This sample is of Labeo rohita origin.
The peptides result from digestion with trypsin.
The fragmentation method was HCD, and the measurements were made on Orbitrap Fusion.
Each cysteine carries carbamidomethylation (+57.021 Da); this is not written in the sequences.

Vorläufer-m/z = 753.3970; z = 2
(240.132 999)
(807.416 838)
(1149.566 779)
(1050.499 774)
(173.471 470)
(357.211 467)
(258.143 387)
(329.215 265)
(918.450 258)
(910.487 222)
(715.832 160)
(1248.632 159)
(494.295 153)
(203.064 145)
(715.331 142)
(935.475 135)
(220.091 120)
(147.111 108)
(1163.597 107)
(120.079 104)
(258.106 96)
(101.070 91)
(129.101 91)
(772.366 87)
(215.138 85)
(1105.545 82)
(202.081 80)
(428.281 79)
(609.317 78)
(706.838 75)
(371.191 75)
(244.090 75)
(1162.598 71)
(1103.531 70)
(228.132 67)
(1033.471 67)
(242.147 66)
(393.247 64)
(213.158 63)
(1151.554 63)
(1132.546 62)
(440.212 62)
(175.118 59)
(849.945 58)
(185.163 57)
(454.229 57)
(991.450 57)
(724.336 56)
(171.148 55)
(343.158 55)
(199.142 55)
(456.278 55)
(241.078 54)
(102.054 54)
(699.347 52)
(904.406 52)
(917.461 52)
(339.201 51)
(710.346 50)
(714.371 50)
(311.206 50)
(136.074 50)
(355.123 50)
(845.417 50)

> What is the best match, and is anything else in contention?
GSLVVDQPTDTFVK
Probability correct: 0.99

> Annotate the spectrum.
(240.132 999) [b3-H2O]
(807.416 838) [y7]
(1149.566 779) [y10]
(1050.499 774) [y9]
(173.471 470) [n/a]
(357.211 467) [b4]
(258.143 387) [b3]
(329.215 265) [a4]
(918.450 258) [y8-NH3]
(910.487 222) [n/a]
(715.832 160) [n/a]
(1248.632 159) [y11]
(494.295 153) [y4]
(203.064 145) [n/a]
(715.331 142) [n/a]
(935.475 135) [y8]
(220.091 120) [n/a]
(147.111 108) [y1]
(1163.597 107) [n/a]
(120.079 104) [imm F]
(258.106 96) [n/a]
(101.070 91) [imm Q]
(129.101 91) [y1-H2O]
(772.366 87) [n/a]
(215.138 85) [n/a]
(1105.545 82) [n/a]
(202.081 80) [n/a]
(428.281 79) [a5]
(609.317 78) [y5]
(706.838 75) [n/a]
(371.191 75) [n/a]
(244.090 75) [internal-DQ]
(1162.598 71) [n/a]
(1103.531 70) [n/a]
(228.132 67) [n/a]
(1033.471 67) [y9-NH3]
(242.147 66) [n/a]
(393.247 64) [y3]
(213.158 63) [internal-LV]
(1151.554 63) [n/a]
(1132.546 62) [y10-NH3]
(440.212 62) [internal-VDQP]
(175.118 59) [n/a]
(849.945 58) [n/a]
(185.163 57) [internal-LV-CO]
(454.229 57) [n/a]
(991.450 57) [n/a]
(724.336 56) [n/a]
(171.148 55) [internal-VV-CO]
(343.158 55) [internal-VDQ]
(199.142 55) [internal-VV]
(456.278 55) [b5]
(241.078 54) [n/a]
(102.054 54) [n/a]
(699.347 52) [n/a]
(904.406 52) [n/a]
(917.461 52) [y8-H2O]
(339.201 51) [b4-H2O]
(710.346 50) [n/a]
(714.371 50) [n/a]
(311.206 50) [n/a]
(136.074 50) [n/a]
(355.123 50) [n/a]
(845.417 50) [n/a]

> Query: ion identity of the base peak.
m/z 240.132: b3-H2O, the first 3 residues (GSL), charge 1+ after loss of water.